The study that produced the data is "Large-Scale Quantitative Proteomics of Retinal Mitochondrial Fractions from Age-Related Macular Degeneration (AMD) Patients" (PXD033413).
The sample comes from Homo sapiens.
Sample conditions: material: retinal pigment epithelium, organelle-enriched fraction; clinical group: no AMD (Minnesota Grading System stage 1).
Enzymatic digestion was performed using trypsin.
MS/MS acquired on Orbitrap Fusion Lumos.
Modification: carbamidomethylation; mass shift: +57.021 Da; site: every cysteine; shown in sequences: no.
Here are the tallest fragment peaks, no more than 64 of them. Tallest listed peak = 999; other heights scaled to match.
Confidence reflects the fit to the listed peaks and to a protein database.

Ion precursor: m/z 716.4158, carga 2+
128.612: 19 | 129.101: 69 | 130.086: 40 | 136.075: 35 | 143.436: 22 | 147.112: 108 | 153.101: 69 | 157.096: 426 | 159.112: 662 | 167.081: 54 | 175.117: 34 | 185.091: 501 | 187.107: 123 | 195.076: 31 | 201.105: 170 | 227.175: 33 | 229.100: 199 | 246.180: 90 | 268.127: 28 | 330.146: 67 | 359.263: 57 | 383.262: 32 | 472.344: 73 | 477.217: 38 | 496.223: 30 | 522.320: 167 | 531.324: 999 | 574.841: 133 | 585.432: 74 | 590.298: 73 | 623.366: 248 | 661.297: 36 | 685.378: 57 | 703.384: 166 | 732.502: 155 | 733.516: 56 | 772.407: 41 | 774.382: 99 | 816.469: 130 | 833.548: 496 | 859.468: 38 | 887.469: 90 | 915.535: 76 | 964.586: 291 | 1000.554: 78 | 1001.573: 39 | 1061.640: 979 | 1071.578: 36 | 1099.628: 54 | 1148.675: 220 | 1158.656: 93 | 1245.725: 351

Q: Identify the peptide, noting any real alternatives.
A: SVPSPMTFLLLVK (0.99)

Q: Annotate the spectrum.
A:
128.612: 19 [n/a] | 129.101: 69 [y1-H2O] | 130.086: 40 [y1-NH3] | 136.075: 35 [n/a] | 143.436: 22 [n/a] | 147.112: 108 [y1] | 153.101: 69 [n/a] | 157.096: 426 [PS-CO internal] | 159.112: 662 [a2] | 167.081: 54 [PS-H2O internal] | 175.117: 34 [n/a] | 185.091: 501 [PS internal] | 187.107: 123 [b2] | 195.076: 31 [n/a] | 201.105: 170 [PM-CO internal] | 227.175: 33 [LL internal] | 229.100: 199 [PM internal] | 246.180: 90 [y2] | 268.127: 28 [n/a] | 330.146: 67 [PMT internal] | 359.263: 57 [y3] | 383.262: 32 [n/a] | 472.344: 73 [y4] | 477.217: 38 [PMTF internal] | 496.223: 30 [n/a] | 522.320: 167 [y9-H2O 2+] | 531.324: 999 [y9 2+] | 574.841: 133 [y10 2+] | 585.432: 74 [y5] | 590.298: 73 [PMTFL internal] | 623.366: 248 [y11 2+] | 661.297: 36 [PSPMTF internal] | 685.378: 57 [n/a] | 703.384: 166 [PMTFLL internal] | 732.502: 155 [y6] | 733.516: 56 [n/a] | 772.407: 41 [n/a] | 774.382: 99 [n/a] | 816.469: 130 [n/a] | 833.548: 496 [y7] | 859.468: 38 [n/a] | 887.469: 90 [n/a] | 915.535: 76 [n/a] | 964.586: 291 [y8] | 1000.554: 78 [n/a] | 1001.573: 39 [n/a] | 1061.640: 979 [y9] | 1071.578: 36 [n/a] | 1099.628: 54 [n/a] | 1148.675: 220 [y10] | 1158.656: 93 [n/a] | 1245.725: 351 [y11]

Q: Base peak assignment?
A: That peak, m/z 531.324, is y9 2+: the last 9 residues (PMTFLLLVK), charge 2+.

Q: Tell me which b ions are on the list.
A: b2.

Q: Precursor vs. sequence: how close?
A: With a calculated m/z of 716.4176, the error comes to -2.6 ppm.